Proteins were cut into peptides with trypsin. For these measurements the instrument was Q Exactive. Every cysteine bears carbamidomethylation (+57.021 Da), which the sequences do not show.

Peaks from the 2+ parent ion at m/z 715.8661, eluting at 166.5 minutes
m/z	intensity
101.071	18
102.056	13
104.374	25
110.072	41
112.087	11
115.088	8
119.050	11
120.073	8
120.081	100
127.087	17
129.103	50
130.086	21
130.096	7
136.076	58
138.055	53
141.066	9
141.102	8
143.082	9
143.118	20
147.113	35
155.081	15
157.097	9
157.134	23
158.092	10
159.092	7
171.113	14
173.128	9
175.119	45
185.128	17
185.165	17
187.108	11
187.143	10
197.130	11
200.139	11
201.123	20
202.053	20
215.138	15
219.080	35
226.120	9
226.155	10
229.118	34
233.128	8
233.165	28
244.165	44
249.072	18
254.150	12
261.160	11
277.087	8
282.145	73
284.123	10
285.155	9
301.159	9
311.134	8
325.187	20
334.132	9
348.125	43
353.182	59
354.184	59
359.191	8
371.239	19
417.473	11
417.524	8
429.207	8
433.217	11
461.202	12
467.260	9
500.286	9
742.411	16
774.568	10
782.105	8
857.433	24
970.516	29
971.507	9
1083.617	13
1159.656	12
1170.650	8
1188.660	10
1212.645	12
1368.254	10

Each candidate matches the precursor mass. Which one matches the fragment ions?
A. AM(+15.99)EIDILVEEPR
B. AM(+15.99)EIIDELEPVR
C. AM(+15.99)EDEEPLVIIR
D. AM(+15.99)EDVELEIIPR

B, sequence AM(+15.99)EIIDELEPVR. Matches (b and y ions) = 8 for A, 11 for B, 5 for C and 5 for D.

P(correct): 99%
Annotation: 102.056 = imm(E), 112.087 = imm(R-17), 155.081 = b(2)-64, 158.092 = y(1)-17, 175.119 = y(1), 219.080 = b(2), 284.123 = b(3)-64, 348.125 = b(3), 371.239 = y(3), 461.202 = b(4), 500.286 = y(4), 742.411 = y(6), 857.433 = y(7), 970.516 = y(8), 1083.617 = y(9), 1212.645 = y(10)